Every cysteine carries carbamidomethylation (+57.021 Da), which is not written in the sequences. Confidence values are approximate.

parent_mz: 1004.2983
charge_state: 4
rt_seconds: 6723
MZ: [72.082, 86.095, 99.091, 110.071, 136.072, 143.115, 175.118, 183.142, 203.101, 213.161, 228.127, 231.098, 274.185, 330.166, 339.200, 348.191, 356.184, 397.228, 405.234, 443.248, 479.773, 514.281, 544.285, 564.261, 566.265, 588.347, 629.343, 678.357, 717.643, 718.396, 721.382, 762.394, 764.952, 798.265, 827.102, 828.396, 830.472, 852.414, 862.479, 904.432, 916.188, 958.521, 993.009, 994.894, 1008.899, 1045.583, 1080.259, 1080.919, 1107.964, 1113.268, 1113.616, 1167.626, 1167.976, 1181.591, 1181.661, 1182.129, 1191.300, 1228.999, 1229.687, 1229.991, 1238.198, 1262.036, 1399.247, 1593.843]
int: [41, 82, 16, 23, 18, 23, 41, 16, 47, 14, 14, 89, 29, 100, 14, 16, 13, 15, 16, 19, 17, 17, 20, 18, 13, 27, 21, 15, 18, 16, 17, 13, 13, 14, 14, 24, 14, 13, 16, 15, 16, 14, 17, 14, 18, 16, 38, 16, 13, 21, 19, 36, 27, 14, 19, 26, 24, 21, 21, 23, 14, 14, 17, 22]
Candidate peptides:
* TEVLAYVSQVHNVVLPLGLVDHDTLTLEQIESNIVR (90%)
Modifications: none
Formula: C179H293N47O57
Calculated mass: 4013.1473 Da
Explained intensity: 56%
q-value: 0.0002
Protein match: chorismate synthase (L484_013413, W9RAG6)
Position in protein: 135-170
Ions assigned:
| m/z | ion |
|---|---|
| 175.118 | y1 |
| 274.185 | y2 |
| 588.347 | y5 |
| 830.472 | y7 |
| 958.521 | y8 |
| 479.773 | y8++ |
| 544.285 | y9++ |
| 1238.198 | y22++ |
| 1080.259 | y29+++ |
| 1113.268 | y30+++ |
| 1167.626 | y31+++ |
| 1191.300 | y32+++ |
| 1228.999 | y33+++ |
| 1262.036 | y34+++ |
| 231.098 | b2 |
| 330.166 | b3 |
| 443.248 | b4 |
| 514.281 | b5 |
| 1229.687 | y22-NH3++ |
| 1399.247 | b26-NH3++ |
| 203.101 | a2 |
| 213.161 | internal VL |
| 348.191 | internal LAY |
| 72.082 | imm. V |
| 86.095 | imm. L/I |
| 110.071 | imm. H |

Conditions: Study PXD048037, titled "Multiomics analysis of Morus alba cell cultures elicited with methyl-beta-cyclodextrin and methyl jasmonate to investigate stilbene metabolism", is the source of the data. Material from Morus alba was analysed. Sample conditions: material: suspension culture cells; extract: total protein, phenol extraction, tryptic digest; time: 72 h. Digestion of the proteins employed trypsin. Which instrument and fragmentation? 6550 iFunnel Q-TOF LC/MS and CID.